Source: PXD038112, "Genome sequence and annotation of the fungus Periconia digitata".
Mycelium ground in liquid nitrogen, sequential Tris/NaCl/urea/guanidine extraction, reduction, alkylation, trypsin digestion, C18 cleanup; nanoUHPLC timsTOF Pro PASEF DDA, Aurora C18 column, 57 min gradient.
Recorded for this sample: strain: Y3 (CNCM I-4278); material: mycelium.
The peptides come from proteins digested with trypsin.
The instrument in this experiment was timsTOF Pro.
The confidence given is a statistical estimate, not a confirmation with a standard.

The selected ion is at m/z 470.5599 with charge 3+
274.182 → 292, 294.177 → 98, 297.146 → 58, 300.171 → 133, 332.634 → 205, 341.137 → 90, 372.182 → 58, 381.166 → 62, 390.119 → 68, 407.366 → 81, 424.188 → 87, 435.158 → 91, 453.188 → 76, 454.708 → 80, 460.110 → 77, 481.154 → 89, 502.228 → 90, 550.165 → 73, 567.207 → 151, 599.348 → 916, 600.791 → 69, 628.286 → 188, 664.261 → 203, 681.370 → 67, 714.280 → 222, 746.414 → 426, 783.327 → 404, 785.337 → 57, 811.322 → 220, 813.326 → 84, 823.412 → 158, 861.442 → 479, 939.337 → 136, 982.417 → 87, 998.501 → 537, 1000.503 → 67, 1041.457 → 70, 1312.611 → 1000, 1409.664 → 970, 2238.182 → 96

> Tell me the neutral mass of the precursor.
Computed: 1408.658 Da. Method: (m/z − 1.00728) × 3.

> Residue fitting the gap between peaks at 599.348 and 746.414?
Taking the difference yields 147.066, in agreement with phenylalanine (F), residue mass 147.068.

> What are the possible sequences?
PGGEAHDFPIDVR - confident, 99%

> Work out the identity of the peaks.
- 274.182: y2
- 300.171: y5^2+
- 332.634: b7^2+
- 341.137: b4
- 372.182: y3-NH3
- 502.228: b10-H2O^2+
- 599.348: y5
- 664.261: b7
- 746.414: y6
- 811.322: b8
- 861.442: y7
- 998.501: y8
- 1312.611: y12
- 1409.664: precursor

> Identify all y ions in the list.
y2, y5, y6, y7, y8 and y12.

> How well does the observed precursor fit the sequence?
The computed m/z is 470.5651; the error is therefore -11.1 ppm.

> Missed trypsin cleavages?
Missed sites: 0.